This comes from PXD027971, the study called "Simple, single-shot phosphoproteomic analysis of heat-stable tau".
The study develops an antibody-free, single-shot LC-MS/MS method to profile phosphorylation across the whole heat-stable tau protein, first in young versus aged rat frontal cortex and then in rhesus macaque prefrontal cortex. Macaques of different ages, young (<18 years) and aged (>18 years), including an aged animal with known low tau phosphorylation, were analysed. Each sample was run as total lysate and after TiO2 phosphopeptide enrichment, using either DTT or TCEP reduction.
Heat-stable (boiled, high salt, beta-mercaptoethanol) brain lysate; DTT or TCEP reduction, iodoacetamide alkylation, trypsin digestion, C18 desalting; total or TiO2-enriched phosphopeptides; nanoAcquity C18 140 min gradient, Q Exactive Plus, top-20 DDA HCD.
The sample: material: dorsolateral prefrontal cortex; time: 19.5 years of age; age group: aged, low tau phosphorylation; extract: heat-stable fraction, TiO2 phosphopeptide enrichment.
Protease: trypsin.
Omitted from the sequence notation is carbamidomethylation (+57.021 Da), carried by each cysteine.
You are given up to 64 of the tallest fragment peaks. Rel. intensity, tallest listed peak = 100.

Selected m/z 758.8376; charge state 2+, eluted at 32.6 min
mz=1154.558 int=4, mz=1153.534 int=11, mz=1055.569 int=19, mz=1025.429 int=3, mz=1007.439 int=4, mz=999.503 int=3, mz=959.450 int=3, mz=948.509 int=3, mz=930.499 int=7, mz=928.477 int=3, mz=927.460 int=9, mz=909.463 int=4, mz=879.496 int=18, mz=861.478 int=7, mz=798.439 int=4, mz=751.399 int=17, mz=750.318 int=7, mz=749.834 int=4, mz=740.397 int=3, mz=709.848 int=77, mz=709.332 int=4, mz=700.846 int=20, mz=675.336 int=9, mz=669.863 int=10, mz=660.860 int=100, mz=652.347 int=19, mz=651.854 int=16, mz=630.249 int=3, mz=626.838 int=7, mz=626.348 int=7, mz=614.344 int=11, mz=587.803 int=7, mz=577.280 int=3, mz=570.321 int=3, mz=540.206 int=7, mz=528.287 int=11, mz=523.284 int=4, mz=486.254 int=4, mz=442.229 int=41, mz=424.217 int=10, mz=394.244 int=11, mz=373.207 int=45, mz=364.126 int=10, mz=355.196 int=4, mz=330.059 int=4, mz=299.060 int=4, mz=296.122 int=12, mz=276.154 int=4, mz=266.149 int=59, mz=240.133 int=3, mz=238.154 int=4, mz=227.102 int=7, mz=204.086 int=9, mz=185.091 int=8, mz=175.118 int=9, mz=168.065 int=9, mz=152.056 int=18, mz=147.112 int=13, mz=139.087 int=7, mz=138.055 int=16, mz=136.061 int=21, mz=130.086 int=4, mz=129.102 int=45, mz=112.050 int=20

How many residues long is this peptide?
The peptide has 12 residues.

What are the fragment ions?
129.102 is y1-H2O, 130.086 is y1-NH3, 147.112 is y1, 227.102 is internal-PE, 266.149 is b3-H3PO4, 276.154 is y2, 355.196 is y3-H2O, 364.126 is b3, 373.207 is y3, 394.244 is b4-H3PO4, 442.229 is y4-H3PO4, 486.254 is internal-VKEE, 523.284 is b5-H3PO4, 528.287 is y9-H3PO4^2, 540.206 is y4, 570.321 is y5-H3PO4, 577.280 is y9^2, 626.348 is y11-H3PO4^2, 675.336 is y11^2, 709.848 is precursor-H3PO4^2, 749.834 is precursor-H2O^2, 751.399 is b7-H3PO4, 798.439 is y7-H3PO4, 879.496 is b8-H3PO4, 959.450 is b8-H2O, 1007.439 is y8-H2O, 1055.569 is y9-H3PO4

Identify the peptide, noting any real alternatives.
S[Phospho]PVKEEVKS[Phospho]PEK
Assignment confidence: confident

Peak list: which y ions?
y1, y2, y3, y4, y9 and y11.

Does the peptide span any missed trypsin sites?
2 (after K4 and K8).

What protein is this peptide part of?
Neurofilament heavy polypeptide (NEFH, A0A5F7ZGF5, Macaca mulatta), residues 784 to 795; it is shared, with other genes numbering 1.

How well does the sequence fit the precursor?
Computed m/z 758.8384, giving -1.1 ppm error.